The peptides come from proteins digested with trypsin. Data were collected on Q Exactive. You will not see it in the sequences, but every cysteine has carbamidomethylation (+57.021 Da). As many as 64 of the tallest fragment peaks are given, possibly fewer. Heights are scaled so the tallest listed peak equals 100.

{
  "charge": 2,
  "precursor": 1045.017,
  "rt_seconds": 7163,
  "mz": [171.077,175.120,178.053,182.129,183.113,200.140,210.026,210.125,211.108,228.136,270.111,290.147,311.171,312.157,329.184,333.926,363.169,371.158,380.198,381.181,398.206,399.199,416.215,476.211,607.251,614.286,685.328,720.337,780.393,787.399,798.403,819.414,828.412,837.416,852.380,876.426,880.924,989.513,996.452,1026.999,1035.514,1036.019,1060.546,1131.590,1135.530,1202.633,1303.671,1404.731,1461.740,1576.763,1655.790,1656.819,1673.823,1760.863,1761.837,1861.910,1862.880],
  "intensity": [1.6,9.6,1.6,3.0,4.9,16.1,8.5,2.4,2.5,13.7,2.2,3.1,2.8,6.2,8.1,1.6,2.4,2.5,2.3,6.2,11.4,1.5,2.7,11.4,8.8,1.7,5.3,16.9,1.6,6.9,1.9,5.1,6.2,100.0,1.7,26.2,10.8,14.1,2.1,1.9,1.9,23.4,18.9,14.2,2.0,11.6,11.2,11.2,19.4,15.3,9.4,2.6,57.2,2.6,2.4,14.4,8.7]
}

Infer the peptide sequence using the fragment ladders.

The 2+ precursor ion, m/z 1045.017, has neutral mass 2088.019 Da.

y ladder as read from the C-terminus, with water plus a proton (19.018) as the base:
y1 175.120: +156.102 = R
y2 290.147: +115.027 = D
y ion 476.211: +186.064 = a gap that fits W, or A + D, or E + G (order open)
y ion 607.251: +131.040 = M
y ion 720.337: +113.086 = L/I
y ion 819.414: +99.077 = V
y ion 876.426: +57.012 = G
y ion 989.513: +113.087 = L/I
y ion 1060.546: +71.033 = A
y ion 1131.590: +71.044 = A
y ion 1202.633: +71.043 = A
y ion 1303.671: +101.038 = T
y ion 1404.731: +101.060 = T
y ion 1461.740: +57.009 = G
y ion 1576.763: +115.023 = a gap consistent with D
y ion 1673.823: +97.060 = P
y ion 1760.863: +87.040 = S
y ion 1861.910: +101.047 = T
Final y -> MH+: 227.12 = a gap that fits L/I + N, or Q + V (order open)

b fragments, read from the N-terminus, starting with one proton (1.007):
b2 228.136: +227.129 = a gap that fits A + R, or L/I + N, or Q + V (order open)
b3 329.184: +101.048 = T
b4 416.215: +87.031 = S
b ion 685.328: +269.113 = a gap (residues unknown)

Sequence with mass gaps: <227.129>TSP<115.023>GTTAAALGVLM<186.064>DR. Any L could be I.

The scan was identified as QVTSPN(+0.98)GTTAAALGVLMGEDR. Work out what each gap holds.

- QV: calculated 227.127, observed 227.129
- N(+0.98): calculated 115.027, observed 115.023
- GE: calculated 186.064, observed 186.064
Calculated mass 2088.016 Da; observed 2088.019 Da.

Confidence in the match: high
Peak labels: 175.120 = y1 | 200.140 = a2 | 210.125 = b2-H2O | 211.108 = b2-NH3 | 228.136 = b2 | 270.111 = internal-PN(+0.98)G | 290.147 = y2 | 311.171 = b3-H2O | 312.157 = b3-NH3 | 329.184 = b3 | 371.158 = internal-PN(+0.98)GT | 398.206 = b4-H2O | 416.215 = b4 | 476.211 = y4 | 607.251 = y5 | 685.328 = b7 | 720.337 = y6 | 819.414 = y7 | 828.412 = y17-H2O^2 | 837.416 = y17^2 | 876.426 = y8 | 880.924 = y18^2 | 989.513 = y9 | 1036.019 = precursor-H2O^2 | 1060.546 = y10 | 1131.590 = y11 | 1202.633 = y12 | 1303.671 = y13 | 1404.731 = y14 | 1461.740 = y15 | 1576.763 = y16 | 1655.790 = y17-H2O | 1656.819 = y17-NH3 | 1673.823 = y17 | 1760.863 = y18 | 1861.910 = y19